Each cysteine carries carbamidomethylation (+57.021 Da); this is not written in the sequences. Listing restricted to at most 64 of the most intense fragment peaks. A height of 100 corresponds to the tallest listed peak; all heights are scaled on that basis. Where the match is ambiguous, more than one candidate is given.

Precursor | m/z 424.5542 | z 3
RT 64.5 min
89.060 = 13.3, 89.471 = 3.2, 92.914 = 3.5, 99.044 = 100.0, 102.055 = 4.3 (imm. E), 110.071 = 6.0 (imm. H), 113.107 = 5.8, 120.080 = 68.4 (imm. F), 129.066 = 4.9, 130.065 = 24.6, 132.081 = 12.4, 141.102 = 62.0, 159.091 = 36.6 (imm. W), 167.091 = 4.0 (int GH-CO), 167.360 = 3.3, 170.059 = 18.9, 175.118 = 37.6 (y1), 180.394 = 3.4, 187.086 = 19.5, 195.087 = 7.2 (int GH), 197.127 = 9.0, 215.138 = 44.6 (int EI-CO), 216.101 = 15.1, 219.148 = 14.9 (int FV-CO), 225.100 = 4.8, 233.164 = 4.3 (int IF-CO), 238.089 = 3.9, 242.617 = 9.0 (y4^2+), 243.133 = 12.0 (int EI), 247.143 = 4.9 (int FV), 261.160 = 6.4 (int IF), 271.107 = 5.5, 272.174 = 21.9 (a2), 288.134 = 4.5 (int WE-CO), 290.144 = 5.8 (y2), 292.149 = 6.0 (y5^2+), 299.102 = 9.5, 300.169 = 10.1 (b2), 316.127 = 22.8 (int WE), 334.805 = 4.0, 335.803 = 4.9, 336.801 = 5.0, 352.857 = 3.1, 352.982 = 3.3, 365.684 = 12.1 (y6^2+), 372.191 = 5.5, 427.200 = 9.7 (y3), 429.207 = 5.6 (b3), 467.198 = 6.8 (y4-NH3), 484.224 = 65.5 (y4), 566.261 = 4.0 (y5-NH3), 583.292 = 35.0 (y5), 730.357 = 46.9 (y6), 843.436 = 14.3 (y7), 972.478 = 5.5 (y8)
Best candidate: LWEIFVGHDR, 98%
Modified residues: none; Molecular formula: C60H86N16O15; Theoretical neutral mass: 1270.6459 Da; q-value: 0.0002; Source protein: Glycine dehydrogenase (decarboxylating) (gcvP, A0A0K2G6R6); Organism: Nitrospira moscoviensis; Neutral mass: 1270.641 Da

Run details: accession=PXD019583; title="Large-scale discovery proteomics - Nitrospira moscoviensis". Taxonomy: Nitrospira moscoviensis. The sample: run type: fraction series; strain: M-1; genome: NZ_CP011801.1; material: cells; medium: NOB mineral salts medium with nitrite; setting: membrane bioreactor, steady state; extract: soluble protein fraction, high pH reversed-phase fractionated; fraction: high pH fraction 7. Cleaved with trypsin. Spectrometer: Q Exactive.